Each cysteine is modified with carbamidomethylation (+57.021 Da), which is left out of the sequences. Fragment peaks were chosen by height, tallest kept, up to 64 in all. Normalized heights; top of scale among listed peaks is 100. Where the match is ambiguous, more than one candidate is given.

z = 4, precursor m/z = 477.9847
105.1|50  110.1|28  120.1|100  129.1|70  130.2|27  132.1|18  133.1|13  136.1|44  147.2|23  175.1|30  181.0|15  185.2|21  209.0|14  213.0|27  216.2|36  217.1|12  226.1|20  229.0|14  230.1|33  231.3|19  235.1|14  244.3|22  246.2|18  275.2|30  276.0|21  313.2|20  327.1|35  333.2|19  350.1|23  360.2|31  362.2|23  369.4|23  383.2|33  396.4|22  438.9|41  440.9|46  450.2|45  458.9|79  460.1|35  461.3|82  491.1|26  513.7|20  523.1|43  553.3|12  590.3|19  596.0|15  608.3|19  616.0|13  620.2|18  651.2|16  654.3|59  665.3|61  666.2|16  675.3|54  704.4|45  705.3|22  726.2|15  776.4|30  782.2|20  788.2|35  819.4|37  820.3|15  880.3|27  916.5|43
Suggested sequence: SQGLHENNIPDNETGRK, high, 99%
PTMs: none; Precursor error: +0.6 ppm; Bonds covered: 10 of 16; Order not fixed by the main ion series: S1-Q2, G3-E6, G15-R16
Assigned peaks: immonium H 110.1 | y1-H2O 129.1 | y1 147.2 | b2 216.2 | b6²⁺ 327.1 | y3 360.2 | b8²⁺ 440.9 | y8²⁺ 458.9 | y4 461.3 | y5 590.3 | y6 704.4 | y6 13C 705.3 | y7 819.4 | y7 13C 820.3 | y8 916.5

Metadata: Protease used: trypsin. Tandem mass spectra were obtained on Orbitrap Fusion Lumos. Low-resolution MS/MS; allow 0.5 m/z on fragment masses.